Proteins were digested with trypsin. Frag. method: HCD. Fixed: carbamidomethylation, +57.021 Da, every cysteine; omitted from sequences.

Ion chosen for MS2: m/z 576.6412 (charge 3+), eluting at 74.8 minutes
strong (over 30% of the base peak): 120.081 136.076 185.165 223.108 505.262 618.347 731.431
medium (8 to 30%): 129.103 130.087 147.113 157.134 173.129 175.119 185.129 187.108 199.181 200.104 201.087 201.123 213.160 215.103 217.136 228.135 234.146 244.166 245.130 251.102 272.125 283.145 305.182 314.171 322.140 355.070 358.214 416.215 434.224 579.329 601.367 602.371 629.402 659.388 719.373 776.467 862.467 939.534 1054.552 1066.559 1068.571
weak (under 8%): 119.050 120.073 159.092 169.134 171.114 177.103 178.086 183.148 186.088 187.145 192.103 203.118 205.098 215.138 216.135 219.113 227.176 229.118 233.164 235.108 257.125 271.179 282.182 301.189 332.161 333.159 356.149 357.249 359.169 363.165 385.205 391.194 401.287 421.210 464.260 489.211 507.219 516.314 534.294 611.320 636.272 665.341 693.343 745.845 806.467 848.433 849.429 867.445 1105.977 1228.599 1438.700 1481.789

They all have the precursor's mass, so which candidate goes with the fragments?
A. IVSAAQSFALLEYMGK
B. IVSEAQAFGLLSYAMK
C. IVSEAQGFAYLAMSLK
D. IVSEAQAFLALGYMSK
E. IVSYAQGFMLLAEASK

Answer E: IVSYAQGFMLLAEASK.

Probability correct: 99%
Fragment assignments:
* 120.08 = immonium F
* 129.10 = y_1-18
* 130.09 = y_1-17
* 136.08 = immonium Y
* 147.11 = y_1
* 157.13 = internal LA-28
* 177.10 = internal GF-28
* 185.13 = internal LA
* 185.17 = a_2
* 186.09 = internal QG
* 187.11 = internal VS
* 199.18 = internal LL-28
* 200.10 = internal AQ
* 201.09 = internal AE
* 205.10 = internal GF
* 213.16 = b_2
* 216.14 = y_2-18
* 217.14 = internal ML-28
* 223.11 = internal SY-28
* 227.18 = internal LL
* 234.15 = y_2
* 235.11 = internal YA
* 245.13 = internal ML
* 251.10 = internal SY
* 257.13 = internal AQG
* 272.13 = internal AEA
* 282.18 = b_3-18
* 305.18 = y_3
* 314.17 = internal LAE
* 322.14 = internal SYA
* 333.16 = internal QGF
* 358.21 = internal MLL
* 363.17 = internal YAQ
* 416.22 = y_4-18
* 421.21 = internal VSYA
* 434.22 = y_4
* 505.26 = y_5
* 534.29 = b_5
* 618.35 = y_6
* 719.37 = b_7
* 731.43 = y_7
* 848.43 = b_8-18
* 849.43 = b_8-18 isotope
* 862.47 = y_8
* 1066.56 = y_10